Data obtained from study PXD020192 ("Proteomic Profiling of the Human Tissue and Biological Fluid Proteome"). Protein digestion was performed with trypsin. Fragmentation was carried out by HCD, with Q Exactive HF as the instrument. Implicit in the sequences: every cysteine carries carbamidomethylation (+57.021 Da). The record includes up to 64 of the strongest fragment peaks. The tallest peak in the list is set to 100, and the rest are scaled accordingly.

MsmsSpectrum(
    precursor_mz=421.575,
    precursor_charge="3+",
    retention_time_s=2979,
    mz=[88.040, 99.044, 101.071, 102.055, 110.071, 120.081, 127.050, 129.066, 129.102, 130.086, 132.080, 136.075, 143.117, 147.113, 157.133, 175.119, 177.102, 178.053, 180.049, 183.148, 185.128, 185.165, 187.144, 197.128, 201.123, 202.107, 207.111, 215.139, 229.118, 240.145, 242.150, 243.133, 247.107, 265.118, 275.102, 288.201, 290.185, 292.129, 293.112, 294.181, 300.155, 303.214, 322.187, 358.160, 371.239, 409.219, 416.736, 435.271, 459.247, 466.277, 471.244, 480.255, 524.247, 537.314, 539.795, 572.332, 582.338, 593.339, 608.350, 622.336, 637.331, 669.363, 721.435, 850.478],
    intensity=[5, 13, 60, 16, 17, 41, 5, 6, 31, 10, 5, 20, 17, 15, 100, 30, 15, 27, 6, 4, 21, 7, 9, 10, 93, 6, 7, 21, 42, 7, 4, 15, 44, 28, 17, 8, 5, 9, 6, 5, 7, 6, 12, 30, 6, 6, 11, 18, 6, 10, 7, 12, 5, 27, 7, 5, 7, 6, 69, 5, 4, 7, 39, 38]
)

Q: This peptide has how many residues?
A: Residues: 11.

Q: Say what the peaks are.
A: 157.133 a2, 608.350 y5, 721.435 y6, 850.478 y7, 129.102 y1-H2O, 358.160 DIE internal, 537.314 y4, 185.128 b2, 136.075 Imm-Y, 102.055 Imm-E, 147.113 y1, 416.736 y7-H2O 2+, 466.277 y3, 130.086 y1-NH3, 539.795 y9 2+, 471.244 LDIE internal, 300.155 b3, 303.214 y2, 88.040 Imm-D

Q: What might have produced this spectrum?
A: ALDIEIAAYRK - 0.99